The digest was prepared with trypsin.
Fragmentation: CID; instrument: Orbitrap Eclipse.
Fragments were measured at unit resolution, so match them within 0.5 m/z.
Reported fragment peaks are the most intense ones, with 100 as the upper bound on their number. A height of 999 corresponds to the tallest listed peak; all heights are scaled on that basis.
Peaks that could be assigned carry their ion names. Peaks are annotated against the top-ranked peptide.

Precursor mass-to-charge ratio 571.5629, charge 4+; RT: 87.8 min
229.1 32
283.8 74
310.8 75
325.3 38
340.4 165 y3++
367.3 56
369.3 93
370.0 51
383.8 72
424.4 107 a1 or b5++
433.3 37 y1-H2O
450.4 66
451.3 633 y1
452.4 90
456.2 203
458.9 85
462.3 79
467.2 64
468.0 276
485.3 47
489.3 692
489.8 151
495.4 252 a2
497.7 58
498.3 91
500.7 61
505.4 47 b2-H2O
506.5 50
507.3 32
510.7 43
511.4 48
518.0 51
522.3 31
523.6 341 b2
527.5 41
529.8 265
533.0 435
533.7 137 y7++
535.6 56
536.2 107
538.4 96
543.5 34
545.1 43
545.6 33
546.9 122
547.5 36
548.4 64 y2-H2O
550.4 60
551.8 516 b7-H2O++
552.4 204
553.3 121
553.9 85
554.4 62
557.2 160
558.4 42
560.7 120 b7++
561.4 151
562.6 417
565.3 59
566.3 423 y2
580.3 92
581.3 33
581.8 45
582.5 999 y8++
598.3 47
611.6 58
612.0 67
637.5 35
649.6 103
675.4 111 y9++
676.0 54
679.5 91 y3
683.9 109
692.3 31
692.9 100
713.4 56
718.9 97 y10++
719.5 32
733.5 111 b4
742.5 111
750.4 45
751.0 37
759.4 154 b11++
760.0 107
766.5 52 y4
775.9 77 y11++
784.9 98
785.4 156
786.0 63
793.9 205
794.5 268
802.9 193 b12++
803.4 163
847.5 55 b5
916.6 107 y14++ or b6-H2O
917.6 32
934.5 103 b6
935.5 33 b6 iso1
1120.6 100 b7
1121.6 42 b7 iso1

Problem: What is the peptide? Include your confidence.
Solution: [TMTpro]-FAPLNSWPDNASLDK[TMTpro]
ID confidence: firm

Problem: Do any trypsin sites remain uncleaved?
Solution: The peptide contains none.

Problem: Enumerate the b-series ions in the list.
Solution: b2, b4, b5, b6, b7, b11 and b12.

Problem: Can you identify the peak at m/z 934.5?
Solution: Peak at m/z 934.5, assigned b6: the first 6 residues (FAPLNS), charge 1+.